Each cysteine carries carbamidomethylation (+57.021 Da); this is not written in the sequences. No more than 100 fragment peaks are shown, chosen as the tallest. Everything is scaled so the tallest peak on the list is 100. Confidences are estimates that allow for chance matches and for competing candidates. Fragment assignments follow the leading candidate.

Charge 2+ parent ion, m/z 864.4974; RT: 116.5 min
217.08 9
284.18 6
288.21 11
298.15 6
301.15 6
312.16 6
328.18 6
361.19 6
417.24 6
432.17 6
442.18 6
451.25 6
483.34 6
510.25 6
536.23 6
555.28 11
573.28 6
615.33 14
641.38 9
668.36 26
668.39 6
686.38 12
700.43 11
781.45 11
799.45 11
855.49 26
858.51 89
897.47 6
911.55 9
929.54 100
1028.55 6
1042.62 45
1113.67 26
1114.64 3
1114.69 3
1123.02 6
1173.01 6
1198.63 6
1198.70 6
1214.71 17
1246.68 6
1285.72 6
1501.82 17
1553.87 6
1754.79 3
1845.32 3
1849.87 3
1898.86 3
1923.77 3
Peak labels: y2 = 288.21 | y6 = 700.43 | y8 = 858.51 | y9 = 929.54 | y10 = 1042.62 | y11 = 1113.67 | y12 = 1214.71 | y13 = 1285.72 | y15 = 1501.82 | b6 = 615.33 | b7 = 686.38 | b8 = 799.45 | b11 = 1028.55 | b16 = 1553.87 | y9-H2O = 911.55 | b7-H2O = 668.36 | b8-H2O = 781.45 | precursor-H2O(2+) = 855.49 | internal SE = 217.08
Peptide matches: {"LISEATAIAGTGLIELR": "99%"}
PTMs: none; Chemical formula: C76H134N20O25; Monoisotopic mass: 1726.9829 Da; Precursor mass error: -1.5 ppm; Intensity explained: 74%; Bonds covered: 10 of 16

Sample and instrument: The peptides result from digestion with trypsin. The spectra were recorded on TripleTOF 5600.